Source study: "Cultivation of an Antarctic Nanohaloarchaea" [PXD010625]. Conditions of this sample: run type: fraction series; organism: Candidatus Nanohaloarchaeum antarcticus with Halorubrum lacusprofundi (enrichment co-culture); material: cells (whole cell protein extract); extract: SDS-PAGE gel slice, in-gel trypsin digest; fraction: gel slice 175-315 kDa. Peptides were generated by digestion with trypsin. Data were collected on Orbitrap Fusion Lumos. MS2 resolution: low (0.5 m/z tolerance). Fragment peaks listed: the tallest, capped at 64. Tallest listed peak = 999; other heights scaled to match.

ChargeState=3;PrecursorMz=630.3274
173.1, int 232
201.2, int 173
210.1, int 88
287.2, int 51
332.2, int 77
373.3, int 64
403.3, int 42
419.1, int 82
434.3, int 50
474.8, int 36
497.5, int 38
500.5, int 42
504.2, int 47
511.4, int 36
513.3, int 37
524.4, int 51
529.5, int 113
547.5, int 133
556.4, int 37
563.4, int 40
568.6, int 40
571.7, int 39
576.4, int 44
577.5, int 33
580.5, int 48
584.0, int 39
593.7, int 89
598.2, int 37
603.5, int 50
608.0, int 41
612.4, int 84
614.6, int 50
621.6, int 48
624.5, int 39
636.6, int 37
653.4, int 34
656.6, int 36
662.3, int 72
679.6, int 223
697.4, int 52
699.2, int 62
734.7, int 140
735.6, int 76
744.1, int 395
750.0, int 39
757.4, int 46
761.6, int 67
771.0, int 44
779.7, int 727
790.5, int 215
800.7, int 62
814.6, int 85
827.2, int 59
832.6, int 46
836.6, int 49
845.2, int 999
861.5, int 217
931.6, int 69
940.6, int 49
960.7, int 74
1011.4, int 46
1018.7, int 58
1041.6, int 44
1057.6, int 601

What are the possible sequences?
1) SLMAEGDKPVAGADLSSLK [99%]

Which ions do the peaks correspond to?
a2: 173.1
b2: 201.2
b3: 332.2
b4: 403.3
y4: 434.3
y11^2: 529.5
y5: 547.5
y12^2: 593.7
b13^2: 614.6
y14^2: 679.6
y15^2: 744.1
y16^2: 779.7
y8: 790.5
b8-H2O: 814.6
b8: 832.6
y17^2: 845.2
y9: 861.5
y10: 960.7
y11: 1057.6

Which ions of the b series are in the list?
b2, b3, b4, b8 and b13.